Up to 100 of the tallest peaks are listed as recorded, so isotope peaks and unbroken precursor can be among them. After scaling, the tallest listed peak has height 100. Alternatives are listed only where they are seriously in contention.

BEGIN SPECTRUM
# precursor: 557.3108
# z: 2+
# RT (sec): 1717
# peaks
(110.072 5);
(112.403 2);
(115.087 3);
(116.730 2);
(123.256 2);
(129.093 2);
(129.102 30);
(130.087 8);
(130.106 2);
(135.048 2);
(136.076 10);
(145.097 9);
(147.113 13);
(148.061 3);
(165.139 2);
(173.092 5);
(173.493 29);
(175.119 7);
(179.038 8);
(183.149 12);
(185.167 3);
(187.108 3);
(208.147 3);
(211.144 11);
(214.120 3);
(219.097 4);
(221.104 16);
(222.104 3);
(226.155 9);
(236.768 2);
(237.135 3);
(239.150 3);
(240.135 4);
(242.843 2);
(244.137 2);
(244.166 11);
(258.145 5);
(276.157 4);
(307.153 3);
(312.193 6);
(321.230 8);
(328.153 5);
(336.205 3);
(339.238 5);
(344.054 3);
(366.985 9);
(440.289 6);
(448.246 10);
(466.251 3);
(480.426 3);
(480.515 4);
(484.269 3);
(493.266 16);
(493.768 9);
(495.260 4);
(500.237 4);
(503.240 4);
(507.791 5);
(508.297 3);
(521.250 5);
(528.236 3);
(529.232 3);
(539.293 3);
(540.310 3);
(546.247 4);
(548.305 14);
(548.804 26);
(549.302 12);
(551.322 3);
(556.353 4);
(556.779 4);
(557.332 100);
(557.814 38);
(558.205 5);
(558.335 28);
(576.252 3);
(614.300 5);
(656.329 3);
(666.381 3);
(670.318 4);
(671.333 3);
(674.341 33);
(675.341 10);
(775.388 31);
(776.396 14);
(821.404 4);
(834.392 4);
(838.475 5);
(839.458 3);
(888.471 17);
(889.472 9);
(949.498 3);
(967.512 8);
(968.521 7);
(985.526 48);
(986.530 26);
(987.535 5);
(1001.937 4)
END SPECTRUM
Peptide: KPITPETAEK - 99%
Chemical formula: C49H84N12O17; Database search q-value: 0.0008; Precursor neutral mass: 1112.607 Da; Specificity: one end was not made by the enzyme; Order taken from the database: P5-E6, T7-A8
Peak labels: 129.102 y1-H2O, 130.087 y1-NH3, 130.106 y1-H2O isotope, 145.097 internal TA-CO, 147.113 y1, 173.092 internal TA, 183.149 internal PI-CO, 208.147 b2-H2O, 211.144 internal PI, 226.155 b2, 258.145 y2-H2O, 276.157 y2, 312.193 internal PIT, 321.230 b3-H2O, 328.153 internal TPE, 339.238 b3, 440.289 b4, 448.246 y4, 484.269 b9 2+, 493.266 y9 2+, 493.768 y9 2+ isotope, 528.236 internal PETAE, 548.305 p-H2O 2+, 548.804 p-NH3 2+, 549.302 p-NH3 2+ isotope, 656.329 y6-H2O, 666.381 b6, 674.341 y6, 675.341 y6 isotope, 775.388 y7, 776.396 y7 isotope, 838.475 b8, 888.471 y8, 889.472 y8 isotope, 949.498 b9-H2O, 967.512 b9, 968.521 b9 isotope, 985.526 y9, 986.530 y9 isotope, 987.535 y9 2nd isotope

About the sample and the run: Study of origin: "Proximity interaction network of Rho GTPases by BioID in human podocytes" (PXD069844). Sample organism: Homo sapiens. The sample: material: immortalized podocytes, streptavidin pulldown; treatment: BioID bait Cdc42; genotype: wild type. Peptides were produced with trypsin as the protease. MS used: Orbitrap Fusion.